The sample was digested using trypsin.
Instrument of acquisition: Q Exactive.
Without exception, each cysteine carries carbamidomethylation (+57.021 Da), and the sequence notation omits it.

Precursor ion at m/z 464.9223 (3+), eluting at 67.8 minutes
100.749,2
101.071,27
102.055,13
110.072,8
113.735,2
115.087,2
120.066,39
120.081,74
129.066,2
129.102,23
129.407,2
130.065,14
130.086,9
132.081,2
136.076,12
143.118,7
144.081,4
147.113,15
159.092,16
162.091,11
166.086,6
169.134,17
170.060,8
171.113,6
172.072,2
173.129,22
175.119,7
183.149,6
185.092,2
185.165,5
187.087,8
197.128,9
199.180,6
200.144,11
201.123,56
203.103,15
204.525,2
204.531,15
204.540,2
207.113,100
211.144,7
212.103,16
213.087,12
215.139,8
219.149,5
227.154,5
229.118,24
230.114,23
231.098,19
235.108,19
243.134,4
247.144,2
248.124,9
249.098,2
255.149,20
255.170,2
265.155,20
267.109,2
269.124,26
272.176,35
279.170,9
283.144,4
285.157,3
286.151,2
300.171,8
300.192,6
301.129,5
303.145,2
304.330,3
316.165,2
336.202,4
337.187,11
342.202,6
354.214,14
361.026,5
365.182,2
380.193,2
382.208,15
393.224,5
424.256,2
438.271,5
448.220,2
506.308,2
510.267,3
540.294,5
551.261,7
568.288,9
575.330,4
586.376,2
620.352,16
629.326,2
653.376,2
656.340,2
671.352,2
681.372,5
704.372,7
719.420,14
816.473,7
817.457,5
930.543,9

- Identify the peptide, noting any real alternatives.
  SFVELIEHYKK
Probability correct: 0.99

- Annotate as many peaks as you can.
  immonium E at 102.055; immonium H at 110.072; immonium F at 120.081; y1-H2O at 129.102; y1-NH3 at 130.086; immonium Y at 136.076; y1 at 147.113; a2 at 207.113; b2 at 235.108; b3-H2O at 316.165; int(VEL) at 342.202; int(IEH) at 380.193; y3 at 438.271; y4 at 575.330; y5 at 704.372; y6 at 817.457; y7 at 930.543

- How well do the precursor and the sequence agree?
  Against the calculated m/z of 464.9222, the error is +0.1 ppm.

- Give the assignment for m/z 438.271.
  That peak, m/z 438.271, is y3: the last 3 residues (YKK), charge 1+.

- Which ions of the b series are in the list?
  b2.

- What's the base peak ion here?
  The signal at m/z 207.113 corresponds to a2, namely the first 2 residues (SF), charge 1+, minus CO.